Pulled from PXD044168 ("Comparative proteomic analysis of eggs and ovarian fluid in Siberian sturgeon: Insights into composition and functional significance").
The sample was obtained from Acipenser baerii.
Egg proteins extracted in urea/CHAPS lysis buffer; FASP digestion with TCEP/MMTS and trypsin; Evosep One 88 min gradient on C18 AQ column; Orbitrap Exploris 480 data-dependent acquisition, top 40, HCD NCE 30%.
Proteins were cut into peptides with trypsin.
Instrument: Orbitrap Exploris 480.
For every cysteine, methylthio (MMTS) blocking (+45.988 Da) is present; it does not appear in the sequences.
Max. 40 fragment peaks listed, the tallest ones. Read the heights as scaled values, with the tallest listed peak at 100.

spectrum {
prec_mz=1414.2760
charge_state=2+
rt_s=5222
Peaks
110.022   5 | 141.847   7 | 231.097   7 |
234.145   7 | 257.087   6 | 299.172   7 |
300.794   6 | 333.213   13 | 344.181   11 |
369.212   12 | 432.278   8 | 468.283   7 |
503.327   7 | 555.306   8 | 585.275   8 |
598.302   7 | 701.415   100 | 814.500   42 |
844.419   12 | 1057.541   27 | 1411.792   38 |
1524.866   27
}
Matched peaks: 231.097 b2+; 234.145 y2+; 299.172 ANI internal; 333.213 y3+; 344.181 b3+; 369.212 PTAV internal; 432.278 y4+; 468.283 PTAVV internal; 503.327 y5+; 585.275 b6-H2O+; 701.415 y7+; 814.500 y8+; 844.419 b9+; 1057.541 b11+; 1411.792 y14+; 1524.866 y15+
Possible identities:
#1 TELMAGVAANVFVINNAANILPTAVVSK [90%]
PTMs: none; Calculated monoisotopic mass: 2826.5314 Da; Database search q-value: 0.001; Precursor neutral mass: 2826.537 Da